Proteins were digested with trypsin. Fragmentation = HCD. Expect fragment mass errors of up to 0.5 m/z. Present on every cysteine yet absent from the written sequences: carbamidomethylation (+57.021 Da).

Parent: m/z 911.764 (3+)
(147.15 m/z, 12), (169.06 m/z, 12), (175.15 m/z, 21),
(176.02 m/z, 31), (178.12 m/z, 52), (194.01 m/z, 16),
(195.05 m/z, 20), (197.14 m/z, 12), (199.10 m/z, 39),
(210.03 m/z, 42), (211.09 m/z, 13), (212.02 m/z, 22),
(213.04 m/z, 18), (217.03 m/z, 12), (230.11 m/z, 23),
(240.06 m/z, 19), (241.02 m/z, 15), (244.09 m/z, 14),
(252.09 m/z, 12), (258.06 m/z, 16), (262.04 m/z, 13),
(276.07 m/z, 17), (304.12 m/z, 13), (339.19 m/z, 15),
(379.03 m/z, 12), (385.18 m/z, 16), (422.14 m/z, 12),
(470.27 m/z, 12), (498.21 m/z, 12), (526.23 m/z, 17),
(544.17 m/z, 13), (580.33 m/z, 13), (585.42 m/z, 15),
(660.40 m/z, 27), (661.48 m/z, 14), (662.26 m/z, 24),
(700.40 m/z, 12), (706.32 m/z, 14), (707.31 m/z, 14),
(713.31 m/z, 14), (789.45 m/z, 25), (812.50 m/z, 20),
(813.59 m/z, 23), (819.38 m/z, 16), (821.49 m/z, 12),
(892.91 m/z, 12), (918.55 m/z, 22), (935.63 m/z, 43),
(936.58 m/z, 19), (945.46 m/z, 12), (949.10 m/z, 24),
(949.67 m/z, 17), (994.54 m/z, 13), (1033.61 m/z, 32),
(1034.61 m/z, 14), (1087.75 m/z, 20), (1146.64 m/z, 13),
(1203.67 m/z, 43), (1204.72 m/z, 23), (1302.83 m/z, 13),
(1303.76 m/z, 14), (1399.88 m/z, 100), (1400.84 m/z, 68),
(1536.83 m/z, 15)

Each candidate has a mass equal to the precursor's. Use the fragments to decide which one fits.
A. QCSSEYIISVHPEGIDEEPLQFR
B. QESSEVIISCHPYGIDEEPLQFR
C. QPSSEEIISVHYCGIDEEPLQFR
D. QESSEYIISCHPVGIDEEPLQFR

D: QESSEYIISCHPVGIDEEPLQFR.

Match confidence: high
Fragment ions: y(1) 175.15, y(5) 660.40, y(6) 789.45, y(7) 918.55, y(8) 1033.61, y(9) 1146.64, y(10) 1203.67, y(11) 1302.83, y(12) 1399.88, y(12)^2 700.40, y(13) 1536.83, y(15)^2 892.91, y(16)^2 949.10, b(2) 258.06, b(5)-NH3 544.17, b(6)-H2O 706.32, b(7)-H2O 819.38, a(2) 230.11, y(5) isotope 661.48, y(8) isotope 1034.61, y(10) isotope 1204.72, y(12) isotope 1400.84